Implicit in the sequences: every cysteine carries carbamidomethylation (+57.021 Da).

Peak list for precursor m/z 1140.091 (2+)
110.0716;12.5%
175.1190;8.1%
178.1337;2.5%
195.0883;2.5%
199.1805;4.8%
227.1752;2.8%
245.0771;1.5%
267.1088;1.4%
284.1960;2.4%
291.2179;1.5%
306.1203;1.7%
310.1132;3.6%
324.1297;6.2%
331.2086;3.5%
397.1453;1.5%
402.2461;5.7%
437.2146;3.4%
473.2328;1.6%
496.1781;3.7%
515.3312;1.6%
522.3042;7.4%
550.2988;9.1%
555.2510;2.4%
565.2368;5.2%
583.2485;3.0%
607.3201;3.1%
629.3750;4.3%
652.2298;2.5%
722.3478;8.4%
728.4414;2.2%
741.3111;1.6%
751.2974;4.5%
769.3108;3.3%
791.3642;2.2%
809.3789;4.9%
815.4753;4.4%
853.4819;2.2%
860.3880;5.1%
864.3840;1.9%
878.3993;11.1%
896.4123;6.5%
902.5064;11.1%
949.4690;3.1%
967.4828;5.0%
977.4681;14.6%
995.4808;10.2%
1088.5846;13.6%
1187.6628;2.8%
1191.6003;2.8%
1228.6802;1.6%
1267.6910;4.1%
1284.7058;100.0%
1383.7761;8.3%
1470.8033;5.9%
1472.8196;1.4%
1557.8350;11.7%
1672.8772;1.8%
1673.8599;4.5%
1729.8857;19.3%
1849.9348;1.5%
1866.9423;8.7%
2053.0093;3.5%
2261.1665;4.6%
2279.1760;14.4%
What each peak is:
ion	m/z
y1	175.1190
y3	331.2086
y4	402.2461
y5	515.3312
y6	629.3750
y7	728.4414
y8	815.4753
y9	902.5064
y10	1088.5846
y11	1187.6628
y12	1284.7058
y13	1383.7761
y14	1470.8033
y15	1557.8350
y16	1672.8772
y17	1729.8857
y18	1866.9423
y20	2053.0093
b2	227.1752
b3	284.1960
b5	550.2988
b6	607.3201
b7	722.3478
b8	809.3789
b9	896.4123
b10	995.4808
b12	1191.6003
y12-NH3	1267.6910
y18-NH3	1849.9348
b8-H2O	791.3642
b9-H2O	878.3993
b10-H2O	977.4681
a2	199.1805
a5	522.3042
a10	967.4828
p	2279.1760
internal HG	195.0883
internal EH	267.1088
internal GEH-H2O	306.1203
internal HGD	310.1132
internal GEH	324.1297
internal HGDS	397.1453
internal IGEH	437.2146
Imm-H	110.0716
Peptide matches: {"IIGEHGDSSVPVWSSVNIAGVR": 0.99}
Modified residues: none; Bond coverage: 19 of 21; Observed mass: 2278.167 Da; Peptide ends: one end was not made by the enzyme

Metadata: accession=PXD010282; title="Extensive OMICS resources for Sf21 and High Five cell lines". Species in the dataset: Spodoptera frugiperda and Trichoplusia ni. The sample: strain: Sf21; material: cells; extract: tryptic peptides, high pH reversed-phase prefractionated; method: MaxQuant Andromeda peak list, HCD FTMS. Enzymatic digestion was performed using trypsin. Charge deconvolution was applied to those fragments whose charge was readable.